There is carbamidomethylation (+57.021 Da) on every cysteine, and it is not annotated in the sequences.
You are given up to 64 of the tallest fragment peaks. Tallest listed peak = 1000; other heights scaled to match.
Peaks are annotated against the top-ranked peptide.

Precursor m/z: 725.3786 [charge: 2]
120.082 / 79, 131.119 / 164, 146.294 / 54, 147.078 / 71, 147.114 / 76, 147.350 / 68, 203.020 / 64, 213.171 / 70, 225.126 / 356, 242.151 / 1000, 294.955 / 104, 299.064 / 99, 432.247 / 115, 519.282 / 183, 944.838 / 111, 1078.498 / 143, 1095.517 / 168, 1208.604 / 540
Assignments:
ion	m/z
y1	147.114
y4	432.247
y5	519.282
y9	1095.517
y10	1208.604
b2	242.151
y9-NH3	1078.498
b2-NH3	225.126
immonium F	120.082
Rank 1: IQIQDWFSN(deam)GIK
Certainty: highly likely
Precursor error: +8.7 ppm; Protein: E3 ubiquitin-protein ligase MYCBP2 (MYCBP2, O75592); Residues: 335-346; Species: Homo sapiens; Observed mass: 1448.743 Da; Order not fixed by the main ion series: I1-Q2, Q4-F7, N9-I11

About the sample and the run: Species sampled: Homo sapiens. Proteins were proteolysed with trypsin. The technique used to fragment the peptides was HCD.